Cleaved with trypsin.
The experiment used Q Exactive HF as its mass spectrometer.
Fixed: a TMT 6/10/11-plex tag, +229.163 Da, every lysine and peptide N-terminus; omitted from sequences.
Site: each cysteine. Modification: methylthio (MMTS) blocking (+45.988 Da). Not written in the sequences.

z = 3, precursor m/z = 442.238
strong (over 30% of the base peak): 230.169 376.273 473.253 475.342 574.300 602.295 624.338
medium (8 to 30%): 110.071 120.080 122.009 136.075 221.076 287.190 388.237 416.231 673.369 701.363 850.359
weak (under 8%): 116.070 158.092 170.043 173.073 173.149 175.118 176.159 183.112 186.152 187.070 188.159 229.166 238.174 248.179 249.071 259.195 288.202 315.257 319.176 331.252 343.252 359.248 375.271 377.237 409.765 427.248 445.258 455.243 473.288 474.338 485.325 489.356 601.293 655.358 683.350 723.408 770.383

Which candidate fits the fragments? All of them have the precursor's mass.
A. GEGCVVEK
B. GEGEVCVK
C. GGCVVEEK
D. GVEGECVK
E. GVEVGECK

B - GEGEVCVK. b and y ions that find a matching peak: 5 for A, 12 for B, 2 for C, 7 for D and 2 for E.

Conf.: 99%
Explained peaks: 187.070 int EG; 221.076 int VC-28; 230.169 intact tag; 238.174 y2^2; 249.071 int VC; 259.195 a1; 287.190 b1; 359.248 y1-17; 376.273 y1; 388.237 a2; 416.231 b2; 445.258 a3; 455.243 y6^2; 473.253 b3; 475.342 y2; 574.300 a4; 602.295 b4; 624.338 y3; 673.369 a5; 683.350 b5-18; 701.363 b5; 723.408 y4; 850.359 b6